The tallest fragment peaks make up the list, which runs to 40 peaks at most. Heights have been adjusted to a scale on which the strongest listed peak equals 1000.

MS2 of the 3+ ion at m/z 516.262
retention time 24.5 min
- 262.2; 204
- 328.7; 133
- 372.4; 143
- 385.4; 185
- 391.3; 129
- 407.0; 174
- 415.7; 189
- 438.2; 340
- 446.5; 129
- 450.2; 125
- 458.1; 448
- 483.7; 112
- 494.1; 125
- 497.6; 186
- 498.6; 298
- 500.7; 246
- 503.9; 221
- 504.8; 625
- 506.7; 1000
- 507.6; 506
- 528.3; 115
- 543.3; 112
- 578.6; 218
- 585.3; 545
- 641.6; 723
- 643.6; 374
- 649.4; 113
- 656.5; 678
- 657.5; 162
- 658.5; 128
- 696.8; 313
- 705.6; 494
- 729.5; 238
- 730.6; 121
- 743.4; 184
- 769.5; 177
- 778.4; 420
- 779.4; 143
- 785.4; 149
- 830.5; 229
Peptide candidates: {"HQALQAEIAGHESR": "firm"}
PTMs: none
Chemical formula: C64H103N23O22
Matched intensity: 41%
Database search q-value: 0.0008
Taxon: Magallana gigas
Fragment annotation:
641.6  y12++
656.5  y6
585.3  y5
705.6  y13++
778.4  b7
643.6  b12++
262.2  y2
385.4  y7++
769.5  y7
657.5  y6 isotope
779.4  b7 isotope
446.5  b8++
391.3  y3
528.3  y4
649.4  b6

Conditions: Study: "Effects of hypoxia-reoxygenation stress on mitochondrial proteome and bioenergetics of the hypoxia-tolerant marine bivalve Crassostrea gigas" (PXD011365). Species: Magallana gigas. Conditions of this sample: material: gill mitochondria. Digested with trypsin. Fragmentation = CID. Fragment m/z values are accurate only to about 0.5.